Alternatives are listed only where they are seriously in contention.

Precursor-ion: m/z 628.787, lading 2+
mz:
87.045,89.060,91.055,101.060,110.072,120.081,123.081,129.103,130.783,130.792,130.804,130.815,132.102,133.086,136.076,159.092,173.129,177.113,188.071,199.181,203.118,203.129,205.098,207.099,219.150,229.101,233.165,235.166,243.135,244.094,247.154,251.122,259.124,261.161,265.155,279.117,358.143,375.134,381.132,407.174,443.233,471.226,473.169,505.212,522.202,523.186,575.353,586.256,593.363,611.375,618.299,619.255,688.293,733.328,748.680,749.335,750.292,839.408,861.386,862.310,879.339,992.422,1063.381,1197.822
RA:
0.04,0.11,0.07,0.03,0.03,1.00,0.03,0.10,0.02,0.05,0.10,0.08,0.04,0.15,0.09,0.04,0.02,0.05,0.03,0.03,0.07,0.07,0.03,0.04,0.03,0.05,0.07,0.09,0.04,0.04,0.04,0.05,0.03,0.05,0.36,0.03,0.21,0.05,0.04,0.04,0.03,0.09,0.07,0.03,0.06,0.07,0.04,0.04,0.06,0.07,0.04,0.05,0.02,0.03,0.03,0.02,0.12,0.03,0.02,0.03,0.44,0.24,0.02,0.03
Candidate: FMQDPMEIFV
Assignment confidence: almost certain
Modifications: none; Theoretical neutral mass: 1255.5617 Da; Matched intensity: 60%; Bonds covered: 7 of 9; Species: Homo sapiens
Explained peaks:
265.155	y2
279.117	b2
407.174	b3
522.202	b4
619.255	b5
750.292	b6
879.339	b7
992.422	b8
862.310	b7-17
251.122	a2
229.101	int PM
233.165	int IF-28
243.135	int EI
244.094	int QD
261.161	int IF
358.143	int PME
375.134	int MQD
471.226	int PMEI
473.169	int DPME
618.299	int PMEIF
120.081	imm F

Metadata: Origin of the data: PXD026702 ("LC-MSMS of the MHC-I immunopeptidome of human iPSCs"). The sample was obtained from Homo sapiens. Conditions of this sample: strain: Fibro-iPSC; material: cells; treatment: interferon gamma; dose: 40 ng/mL; time: 72 hours; extract: MHC class I immunoprecipitation (W6/32). Take into account that no protease digestion was applied to these peptides. Instrument: Q Exactive HF.